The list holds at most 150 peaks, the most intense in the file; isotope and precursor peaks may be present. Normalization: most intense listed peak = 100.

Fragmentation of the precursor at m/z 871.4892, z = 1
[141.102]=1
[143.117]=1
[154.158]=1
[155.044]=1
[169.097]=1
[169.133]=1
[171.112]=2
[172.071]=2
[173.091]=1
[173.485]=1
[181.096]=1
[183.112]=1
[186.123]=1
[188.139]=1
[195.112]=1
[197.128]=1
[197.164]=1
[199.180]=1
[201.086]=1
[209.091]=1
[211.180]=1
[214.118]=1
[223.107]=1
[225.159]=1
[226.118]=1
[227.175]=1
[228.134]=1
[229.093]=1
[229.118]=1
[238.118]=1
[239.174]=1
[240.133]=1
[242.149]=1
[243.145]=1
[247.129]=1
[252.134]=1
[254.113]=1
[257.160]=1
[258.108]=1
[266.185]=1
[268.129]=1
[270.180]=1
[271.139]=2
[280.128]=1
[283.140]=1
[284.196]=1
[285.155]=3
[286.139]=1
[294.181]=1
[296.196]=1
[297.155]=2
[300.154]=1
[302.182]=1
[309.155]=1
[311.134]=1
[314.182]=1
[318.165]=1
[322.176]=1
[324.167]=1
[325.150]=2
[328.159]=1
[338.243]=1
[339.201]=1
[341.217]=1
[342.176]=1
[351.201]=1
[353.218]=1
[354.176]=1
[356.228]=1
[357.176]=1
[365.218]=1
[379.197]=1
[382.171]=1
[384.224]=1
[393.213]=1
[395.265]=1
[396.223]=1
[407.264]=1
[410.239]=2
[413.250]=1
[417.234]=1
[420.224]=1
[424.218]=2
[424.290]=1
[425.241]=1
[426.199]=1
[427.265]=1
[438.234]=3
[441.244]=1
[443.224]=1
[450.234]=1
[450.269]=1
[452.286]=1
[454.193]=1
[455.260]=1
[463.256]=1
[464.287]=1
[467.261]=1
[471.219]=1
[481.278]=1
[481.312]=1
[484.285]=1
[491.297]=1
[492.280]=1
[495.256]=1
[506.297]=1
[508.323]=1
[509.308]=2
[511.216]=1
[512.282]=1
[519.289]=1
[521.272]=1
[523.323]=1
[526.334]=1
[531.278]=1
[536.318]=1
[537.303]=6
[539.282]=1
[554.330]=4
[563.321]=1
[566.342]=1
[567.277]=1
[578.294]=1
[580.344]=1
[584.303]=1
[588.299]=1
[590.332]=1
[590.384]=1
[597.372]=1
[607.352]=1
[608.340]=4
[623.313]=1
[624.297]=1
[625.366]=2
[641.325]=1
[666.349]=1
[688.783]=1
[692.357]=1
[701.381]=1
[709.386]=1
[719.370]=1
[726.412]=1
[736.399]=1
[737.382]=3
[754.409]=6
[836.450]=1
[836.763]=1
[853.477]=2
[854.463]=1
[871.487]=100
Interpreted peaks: 247.129 [y2 +EV] | 318.165 [y3 +A] | 417.234 [y4 +V] | 531.278 [y5 +N] | 588.299 [y6 +G] | 701.381 [y7 +L] | 171.112 [b2 +GL] | 284.196 [b3 +L] | 341.217 [b4 +G] | 455.260 [b5 +N] | 554.330 [b6 +V] | 625.366 [b7 +A] | 754.409 [b8 +E] | 229.118 [y2-H2O] | 300.154 [y3-H2O] | 438.234 [b5-NH3] | 536.318 [b6-H2O] | 537.303 [b6-NH3] | 607.352 [b7-H2O] | 608.340 [b7-NH3] | 736.399 [b8-H2O] | 737.382 [b8-NH3] | 143.117 [a2] | 427.265 [a5] | 526.334 [a6] | 597.372 [a7] | 726.412 [a8] | 853.477 [parent-H2O] | 854.463 [parent-NH3] | 871.487 [parent] | 172.071 [internal-GN] | 173.091 [internal-AE-CO] | 186.123 [internal-NV-CO] | 199.180 [internal-LL-CO] | 201.086 [internal-AE] | 214.118 [internal-NV] | 227.175 [internal-LL] | 271.139 [internal-GNV] | 285.155 [internal-LGN] | 342.176 [internal-GNVA] | 384.224 [internal-LGNV]
Best match: GLLGNVAEV
Probability: 0.99
Calculated monoisotopic mass: 870.4811 Da; Mass error: +1.0 ppm; From protein: Protein zer-1 homolog (ZER1, Q7Z7L7); Measured neutral mass: 870.482 Da; Stretches of unproven order: G1-L2

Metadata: The sample derives from Homo sapiens. A protease was not used on the sample before the peptides were measured. Source instrument: Orbitrap Fusion.